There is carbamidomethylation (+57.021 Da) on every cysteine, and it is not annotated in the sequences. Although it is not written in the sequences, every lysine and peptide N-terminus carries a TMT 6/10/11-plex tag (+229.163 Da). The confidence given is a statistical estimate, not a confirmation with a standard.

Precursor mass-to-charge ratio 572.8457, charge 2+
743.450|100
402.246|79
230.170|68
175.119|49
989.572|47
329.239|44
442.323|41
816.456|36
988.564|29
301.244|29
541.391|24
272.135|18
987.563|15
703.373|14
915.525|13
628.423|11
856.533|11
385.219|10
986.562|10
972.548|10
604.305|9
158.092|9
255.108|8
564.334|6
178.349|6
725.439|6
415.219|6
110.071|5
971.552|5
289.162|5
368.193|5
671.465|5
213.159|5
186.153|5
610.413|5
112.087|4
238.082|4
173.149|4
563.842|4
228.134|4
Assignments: y(1) +R 175.119, y(2) +N 289.162, y(3) +L 402.246, y(5) +SD 604.305, y(6) +V 703.373, y(7) +L 816.456, b(1) +V 329.239, b(2) +L 442.323, b(3) +V 541.391, b(4) +S 628.423, b(5) +D 743.450, b(6) +L 856.533, y(1)-NH3 158.092, y(2)-NH3 272.135, y(3)-NH3 385.219, b(4)-H2O 610.413, b(5)-H2O 725.439, a(1) 301.244, prec-H2O 2+ 563.842, prec-NH3 2+ 564.334, int LV 213.159, int LN 228.134, int LVSD 415.219, immonium R-NH3 112.087, cleaved tag 230.170
Sequence: VLVSDLNR
Reliability: very strong, 99%
Molecular formula: C47[13C]4H90N13[15N]O15
Calculated monoisotopic mass: 1143.6815 Da
Matched intensity: 78%
Bond coverage: 7 of 7
Observed mass: 1143.677 Da
Residues whose order the peaks leave open: none

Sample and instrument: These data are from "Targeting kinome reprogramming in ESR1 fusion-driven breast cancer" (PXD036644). Organisms in this study: Homo sapiens and Mus musculus. The sample: material: patient-derived xenograft tumor; clinical group: ER-positive breast cancer; fraction: 05. Enzyme used for proteolysis: trypsin. These are HCD spectra acquired on LTQ Orbitrap.